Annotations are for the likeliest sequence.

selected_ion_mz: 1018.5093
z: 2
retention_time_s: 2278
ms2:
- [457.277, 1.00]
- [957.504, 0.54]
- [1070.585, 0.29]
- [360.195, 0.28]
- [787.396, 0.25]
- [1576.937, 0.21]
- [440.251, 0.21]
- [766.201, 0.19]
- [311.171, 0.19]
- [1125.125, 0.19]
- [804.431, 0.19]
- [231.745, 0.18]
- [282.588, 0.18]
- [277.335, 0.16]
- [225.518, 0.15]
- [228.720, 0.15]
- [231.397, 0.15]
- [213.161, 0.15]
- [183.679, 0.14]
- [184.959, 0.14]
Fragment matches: b2 = 213.161, int PNV = 311.171, b3 = 360.195, y4-NH3 = 440.251, y4 = 457.277, y7 = 787.396, y9 = 957.504, y10 = 1070.585
Proposed peptide: LVM[Oxidation]AGSNNYLGLTNDPNVK
How sure: high
Modifications: oxidation on M3
Monoisotopic mass: 2035.0044 Da
Share of listed intensity explained: 59%
Backbone bonds with an ion: 6 of 18
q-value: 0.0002
Protein match: 8-amino-7-oxononanoate synthase (bioF-1, Q8KB43)
Location: 59-77
Species: Chlorobaculum tepidum

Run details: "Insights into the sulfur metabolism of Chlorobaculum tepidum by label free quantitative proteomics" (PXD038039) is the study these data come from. Species sampled: Chlorobaculum tepidum TLS. Sample details: material: extracellular sulfur globules; time: 40 hours post incubation. Digestion was done with trypsin. Which fragmentation method? HCD.